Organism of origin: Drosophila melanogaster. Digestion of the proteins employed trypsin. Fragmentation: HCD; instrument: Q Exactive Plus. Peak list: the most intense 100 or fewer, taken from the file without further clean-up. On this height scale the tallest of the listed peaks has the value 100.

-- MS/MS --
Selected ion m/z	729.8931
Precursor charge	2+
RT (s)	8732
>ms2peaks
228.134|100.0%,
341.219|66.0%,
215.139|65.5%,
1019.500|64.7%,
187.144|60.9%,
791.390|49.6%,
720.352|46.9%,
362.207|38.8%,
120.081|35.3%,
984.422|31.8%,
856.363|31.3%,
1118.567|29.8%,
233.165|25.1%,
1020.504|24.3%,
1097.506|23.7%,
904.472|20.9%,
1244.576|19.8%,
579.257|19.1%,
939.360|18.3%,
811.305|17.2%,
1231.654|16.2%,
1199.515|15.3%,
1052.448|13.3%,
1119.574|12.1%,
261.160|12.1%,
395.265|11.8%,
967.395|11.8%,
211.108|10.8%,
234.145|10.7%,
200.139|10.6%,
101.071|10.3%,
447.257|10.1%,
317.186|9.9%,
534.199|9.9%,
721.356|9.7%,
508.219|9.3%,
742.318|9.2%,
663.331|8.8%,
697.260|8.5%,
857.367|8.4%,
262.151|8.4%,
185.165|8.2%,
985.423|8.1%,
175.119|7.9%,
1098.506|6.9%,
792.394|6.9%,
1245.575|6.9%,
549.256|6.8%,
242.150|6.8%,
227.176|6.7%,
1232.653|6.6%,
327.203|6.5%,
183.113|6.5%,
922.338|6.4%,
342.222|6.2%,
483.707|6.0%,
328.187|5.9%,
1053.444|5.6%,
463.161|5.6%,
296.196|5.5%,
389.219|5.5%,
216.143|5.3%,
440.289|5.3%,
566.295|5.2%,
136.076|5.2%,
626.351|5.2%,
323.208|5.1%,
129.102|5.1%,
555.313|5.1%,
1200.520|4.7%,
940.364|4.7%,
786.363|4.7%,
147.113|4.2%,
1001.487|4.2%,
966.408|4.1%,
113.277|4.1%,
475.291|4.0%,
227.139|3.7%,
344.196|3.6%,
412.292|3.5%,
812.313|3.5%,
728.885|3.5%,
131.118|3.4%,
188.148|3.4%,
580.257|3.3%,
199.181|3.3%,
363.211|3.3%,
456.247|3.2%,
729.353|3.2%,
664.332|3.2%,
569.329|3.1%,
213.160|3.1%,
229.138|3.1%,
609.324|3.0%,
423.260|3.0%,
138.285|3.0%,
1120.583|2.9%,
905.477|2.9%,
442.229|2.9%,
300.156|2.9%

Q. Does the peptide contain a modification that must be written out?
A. No modification to report.

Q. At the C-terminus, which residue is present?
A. That is lysine (K).

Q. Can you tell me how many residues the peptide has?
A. Residues: 14.

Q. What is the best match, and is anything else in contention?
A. LNLVDLAGSENVSK (99%)

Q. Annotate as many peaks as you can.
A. 228.134 is b2; 341.219 is b3; 1019.500 is y10; 791.390 is y8; 720.352 is y7; 1118.567 is y11; 1020.504 is y10 iso1; 904.472 is y9; 1231.654 is y12; 1119.574 is y11 iso1; 211.108 is b2-17; 234.145 is y2; 200.139 is a2; 447.257 is y4; 721.356 is y7 iso1; 663.331 is y6; 185.165 is internal LV-28; 792.394 is y8 iso1; 242.150 is internal LAG; 1232.653 is y12 iso1; 327.203 is internal NLV; 342.222 is b3 iso1; 328.187 is internal LVD; 440.289 is b4; 323.208 is b3-18; 129.102 is y1-18; 555.313 is b5; 147.113 is y1; 1001.487 is y10-18; 412.292 is a4; 664.332 is y6 iso1; 213.160 is internal LV; 229.138 is b2 iso1; 423.260 is b4-17; 1120.583 is y11 iso2; 905.477 is y9 iso1; 442.229 is internal NLVD; 300.156 is internal DLA

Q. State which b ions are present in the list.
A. b2, b3, b4 and b5.

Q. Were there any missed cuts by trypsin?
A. Missed sites: 0.

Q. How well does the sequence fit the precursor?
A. The mass error is -0.6 ppm, as the calculated m/z is 729.8936.